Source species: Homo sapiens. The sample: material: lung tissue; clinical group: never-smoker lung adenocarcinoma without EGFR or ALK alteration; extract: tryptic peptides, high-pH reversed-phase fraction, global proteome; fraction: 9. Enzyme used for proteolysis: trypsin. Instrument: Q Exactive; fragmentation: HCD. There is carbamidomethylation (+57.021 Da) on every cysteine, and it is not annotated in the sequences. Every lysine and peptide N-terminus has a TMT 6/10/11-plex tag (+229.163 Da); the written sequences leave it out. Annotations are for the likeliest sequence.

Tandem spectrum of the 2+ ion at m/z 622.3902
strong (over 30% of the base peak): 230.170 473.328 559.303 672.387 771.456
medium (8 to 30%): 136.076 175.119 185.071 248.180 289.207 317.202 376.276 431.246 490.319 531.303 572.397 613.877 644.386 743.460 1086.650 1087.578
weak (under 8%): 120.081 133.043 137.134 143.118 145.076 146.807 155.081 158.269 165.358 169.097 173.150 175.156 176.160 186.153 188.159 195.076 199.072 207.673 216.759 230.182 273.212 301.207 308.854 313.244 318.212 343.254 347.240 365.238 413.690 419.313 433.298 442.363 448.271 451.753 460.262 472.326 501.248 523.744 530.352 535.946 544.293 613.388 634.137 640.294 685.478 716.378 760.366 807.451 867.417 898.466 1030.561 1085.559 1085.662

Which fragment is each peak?
376.276 → y1
473.328 → y2
572.397 → y3
685.478 → y4
317.202 → b1
431.246 → b2
559.303 → b3
672.387 → b4
771.456 → b5
289.207 → a1
531.303 → a3
743.460 → a5
613.388 → precursor-H2O++
613.877 → precursor-NH3++
230.170 → tag ion

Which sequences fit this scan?
SNQLVPK
ID confidence: 0.99